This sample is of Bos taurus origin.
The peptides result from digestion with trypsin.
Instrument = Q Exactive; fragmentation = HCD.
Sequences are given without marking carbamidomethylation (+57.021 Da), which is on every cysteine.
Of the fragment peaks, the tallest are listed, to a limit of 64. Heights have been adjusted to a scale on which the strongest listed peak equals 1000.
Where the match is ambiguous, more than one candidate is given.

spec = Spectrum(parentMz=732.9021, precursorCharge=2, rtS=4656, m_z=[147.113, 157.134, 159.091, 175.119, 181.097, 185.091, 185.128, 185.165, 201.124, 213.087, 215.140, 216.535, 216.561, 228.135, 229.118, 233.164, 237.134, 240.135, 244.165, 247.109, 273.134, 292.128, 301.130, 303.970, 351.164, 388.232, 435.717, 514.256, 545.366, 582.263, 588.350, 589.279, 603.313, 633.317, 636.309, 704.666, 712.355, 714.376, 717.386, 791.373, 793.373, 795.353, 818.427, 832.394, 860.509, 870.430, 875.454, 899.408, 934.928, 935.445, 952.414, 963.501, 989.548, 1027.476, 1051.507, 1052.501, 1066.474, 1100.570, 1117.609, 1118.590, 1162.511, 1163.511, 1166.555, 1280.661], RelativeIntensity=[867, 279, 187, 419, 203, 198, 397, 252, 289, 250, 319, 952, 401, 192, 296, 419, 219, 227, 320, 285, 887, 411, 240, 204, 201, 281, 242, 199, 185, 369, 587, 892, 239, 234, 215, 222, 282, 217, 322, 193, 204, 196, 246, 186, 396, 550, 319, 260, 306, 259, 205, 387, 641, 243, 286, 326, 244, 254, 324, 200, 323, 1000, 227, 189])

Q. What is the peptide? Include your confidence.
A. LAYQESEVATLLK [99%]

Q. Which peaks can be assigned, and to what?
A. 147.113 y1, 989.548 y9, 185.128 b2, 860.509 y8, 1117.609 y10, 157.134 a2, 1280.661 y11, 545.366 y5

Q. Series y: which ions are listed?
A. y1, y5, y8, y9, y10 and y11.